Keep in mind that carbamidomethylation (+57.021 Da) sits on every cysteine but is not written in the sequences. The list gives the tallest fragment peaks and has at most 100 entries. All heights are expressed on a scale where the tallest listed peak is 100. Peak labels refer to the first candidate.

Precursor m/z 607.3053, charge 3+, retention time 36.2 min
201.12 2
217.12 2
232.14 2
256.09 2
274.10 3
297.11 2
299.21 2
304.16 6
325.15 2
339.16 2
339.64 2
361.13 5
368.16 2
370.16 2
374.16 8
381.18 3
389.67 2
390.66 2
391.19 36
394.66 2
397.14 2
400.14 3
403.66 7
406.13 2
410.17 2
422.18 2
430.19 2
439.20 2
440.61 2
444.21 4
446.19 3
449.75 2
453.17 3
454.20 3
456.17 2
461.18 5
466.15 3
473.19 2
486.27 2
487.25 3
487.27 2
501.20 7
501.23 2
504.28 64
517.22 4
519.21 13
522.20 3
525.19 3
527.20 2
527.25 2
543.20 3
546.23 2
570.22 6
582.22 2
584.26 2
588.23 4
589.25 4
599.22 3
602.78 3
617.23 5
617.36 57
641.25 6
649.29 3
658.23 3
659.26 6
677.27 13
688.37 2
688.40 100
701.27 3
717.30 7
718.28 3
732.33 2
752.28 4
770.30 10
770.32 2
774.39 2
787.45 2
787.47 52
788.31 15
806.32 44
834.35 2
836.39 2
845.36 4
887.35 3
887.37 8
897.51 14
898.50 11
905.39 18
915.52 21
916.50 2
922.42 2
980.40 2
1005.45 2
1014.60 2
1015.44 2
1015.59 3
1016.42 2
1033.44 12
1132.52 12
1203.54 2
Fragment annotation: y2 304.16; y3 391.19; y4 504.28; y5 617.36; y6 688.40; y7 787.47; y8 915.52; y9 1014.60; b4 361.13; b6 519.21; b8 677.27; b9 806.32; b10 905.39; b11 1033.44; b12 1132.52; b13 1203.54; y3-NH3 374.16; y4-H2O 486.27; y4-NH3 487.25; y8-H2O 897.51; y8-NH3 898.50; y8-NH3++ 449.75; b6-H2O 501.20; b7-H2O 588.23; b8-H2O 659.26; b9-H2O 788.31; b10-H2O 887.37; b11-H2O 1015.44; b11-NH3 1016.42; a11 1005.45; internal-LS 201.12; internal-TGD-H2O 256.09; internal-TGD 274.10
Suggested sequence: STGDTGSAEVQVAILSER, probability 99%
Mods: none; Calculated monoisotopic mass: 1818.8959 Da; Intensity explained: 75%; Backbone bonds with an ion: 11 of 17; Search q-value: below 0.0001; Protein's organism: Caulobacter vibrioides; Observed mass: 1818.894 Da; Order not shown by the fragments: S1-D4, T5-G6, S7-A8, E17-R18

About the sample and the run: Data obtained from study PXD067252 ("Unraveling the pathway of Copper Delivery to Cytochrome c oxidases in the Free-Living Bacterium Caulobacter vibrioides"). The sample was prepared from Caulobacter vibrioides NA1000. Recorded for this sample: strain: NA1000; material: whole cells. Cleaved with trypsin. Acquisition instrument: timsTOF Pro.